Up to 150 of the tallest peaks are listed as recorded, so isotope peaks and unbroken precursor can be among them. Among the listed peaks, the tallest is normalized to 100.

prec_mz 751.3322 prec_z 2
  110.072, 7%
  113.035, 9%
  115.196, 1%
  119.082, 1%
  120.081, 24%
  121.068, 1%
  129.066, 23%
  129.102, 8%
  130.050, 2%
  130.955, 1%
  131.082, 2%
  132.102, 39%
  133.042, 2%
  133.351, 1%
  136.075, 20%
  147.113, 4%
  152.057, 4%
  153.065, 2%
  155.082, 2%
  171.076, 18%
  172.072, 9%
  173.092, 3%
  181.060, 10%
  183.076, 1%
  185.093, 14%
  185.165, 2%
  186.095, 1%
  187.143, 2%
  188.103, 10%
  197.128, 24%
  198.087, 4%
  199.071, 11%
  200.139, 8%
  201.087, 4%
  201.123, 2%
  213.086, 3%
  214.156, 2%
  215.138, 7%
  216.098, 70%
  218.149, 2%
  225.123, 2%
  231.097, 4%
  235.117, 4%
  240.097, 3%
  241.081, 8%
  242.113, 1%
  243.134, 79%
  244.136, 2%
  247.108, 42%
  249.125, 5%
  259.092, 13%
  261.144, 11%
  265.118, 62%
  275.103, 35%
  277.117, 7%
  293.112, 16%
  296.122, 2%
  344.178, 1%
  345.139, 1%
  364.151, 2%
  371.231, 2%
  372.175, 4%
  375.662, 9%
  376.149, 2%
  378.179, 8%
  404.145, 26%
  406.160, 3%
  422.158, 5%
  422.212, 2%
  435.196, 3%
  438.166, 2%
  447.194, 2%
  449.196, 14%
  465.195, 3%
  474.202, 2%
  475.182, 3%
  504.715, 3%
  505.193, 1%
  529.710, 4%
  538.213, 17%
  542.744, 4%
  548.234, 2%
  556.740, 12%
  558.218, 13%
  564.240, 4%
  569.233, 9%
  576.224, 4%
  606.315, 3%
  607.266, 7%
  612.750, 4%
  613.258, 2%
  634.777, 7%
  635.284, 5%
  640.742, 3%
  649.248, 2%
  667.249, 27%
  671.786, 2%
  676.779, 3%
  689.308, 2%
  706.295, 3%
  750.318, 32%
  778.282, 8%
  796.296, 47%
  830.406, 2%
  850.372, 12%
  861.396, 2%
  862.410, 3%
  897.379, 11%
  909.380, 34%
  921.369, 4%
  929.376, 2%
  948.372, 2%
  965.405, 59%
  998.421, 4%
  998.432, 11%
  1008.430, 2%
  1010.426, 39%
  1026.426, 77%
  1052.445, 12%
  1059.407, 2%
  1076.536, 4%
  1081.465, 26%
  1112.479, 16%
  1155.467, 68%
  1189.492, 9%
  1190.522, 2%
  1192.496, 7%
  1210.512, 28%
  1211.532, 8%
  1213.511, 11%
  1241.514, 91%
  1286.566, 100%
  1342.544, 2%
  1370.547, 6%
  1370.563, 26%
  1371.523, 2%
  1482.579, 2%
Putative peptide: TNPHREDDFEEL
Confidence: confident
Close rivals: none in contention
Elemental formula: C63H92N18O25
Monoisotopic mass: 1500.6481 Da
Share of listed intensity explained: 39%
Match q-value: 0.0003
Protein match: Secretogranin-3 (Scg3, P47867)
Residues: 266-277
Protein's organism: Mus musculus
Neutral mass: 1500.650 Da
Explained peaks: imm H (110.072); imm F (120.081); y1 (132.102); a2 (188.103); b2-H2O (198.087); b2-NH3 (199.071); b2 (216.098); y2-H2O (243.134); y2-H2O 13C (244.136); y2 (261.144); b3-NH3 (296.122); y3-H2O (372.175); int FEE (406.160); b8-H2O²⁺ (474.202); b9-NH3²⁺ (548.234); b9²⁺ (556.740); b5 (606.315); b10-NH3²⁺ (612.750); y10-H2O²⁺ (634.777); int PHRED (635.284); b11-H2O²⁺ (676.779); int PHREDD (750.318); b7 (850.372); b8-NH3 (948.372); b8 (965.405); y8 (1052.445); b9 (1112.479); b10 (1241.514); y10 (1286.566); b11 (1370.563)

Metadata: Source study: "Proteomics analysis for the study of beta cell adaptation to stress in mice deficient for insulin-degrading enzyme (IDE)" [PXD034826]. The material is from Mus musculus. The study asks how deficiency of insulin-degrading enzyme (IDE) affects protein homeostasis and the unfolded protein response in pancreatic beta cells. Islets from three IDE knockout and three wild-type non-obese diabetic (NOD) mice were compared by label-free proteomics, each sample injected three times. The sample: strain: NOD; material: pancreatic islets. Proteins were digested with trypsin. MS/MS acquired on timsTOF. Multiply charged fragments may be listed at their singly charged m/z, since the data were charge-deconvoluted.